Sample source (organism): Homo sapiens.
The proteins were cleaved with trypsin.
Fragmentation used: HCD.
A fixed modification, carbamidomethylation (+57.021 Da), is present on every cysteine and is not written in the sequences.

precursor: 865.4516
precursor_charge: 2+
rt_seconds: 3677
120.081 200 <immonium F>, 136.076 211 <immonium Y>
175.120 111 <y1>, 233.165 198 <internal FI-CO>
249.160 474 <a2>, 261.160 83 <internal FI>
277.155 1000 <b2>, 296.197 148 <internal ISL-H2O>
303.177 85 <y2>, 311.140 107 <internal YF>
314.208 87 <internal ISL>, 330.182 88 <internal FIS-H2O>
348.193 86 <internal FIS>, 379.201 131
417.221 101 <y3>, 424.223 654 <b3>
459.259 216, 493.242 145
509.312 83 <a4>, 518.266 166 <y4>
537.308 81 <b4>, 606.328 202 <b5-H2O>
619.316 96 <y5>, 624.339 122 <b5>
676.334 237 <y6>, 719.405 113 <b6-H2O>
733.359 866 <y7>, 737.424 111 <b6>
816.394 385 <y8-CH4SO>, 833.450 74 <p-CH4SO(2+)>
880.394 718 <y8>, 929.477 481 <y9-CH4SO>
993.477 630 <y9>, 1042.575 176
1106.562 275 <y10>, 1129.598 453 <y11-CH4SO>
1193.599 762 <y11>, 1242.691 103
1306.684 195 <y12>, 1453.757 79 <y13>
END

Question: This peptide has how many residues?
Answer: 15 residues long.

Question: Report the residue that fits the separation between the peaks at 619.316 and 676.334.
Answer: The gap comes to 57.018. The residue that fits is glycine (G), residue mass 57.021.

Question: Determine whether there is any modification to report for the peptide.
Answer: Yes, it has oxidation on M8.

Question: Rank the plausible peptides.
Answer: LYFISLLM(+15.99)GGTTNQR (99%)

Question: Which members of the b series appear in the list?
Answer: b2, b3, b4, b5 and b6.

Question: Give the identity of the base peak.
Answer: mz=277.155; ion=b2; description=the first 2 residues (LY), charge 1+

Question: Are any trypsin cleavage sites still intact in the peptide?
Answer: Missed cleavages: none.

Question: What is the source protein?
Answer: E3 ubiquitin-protein transferase RMND5A (RMND5A, Q9H871), residues 197 to 211.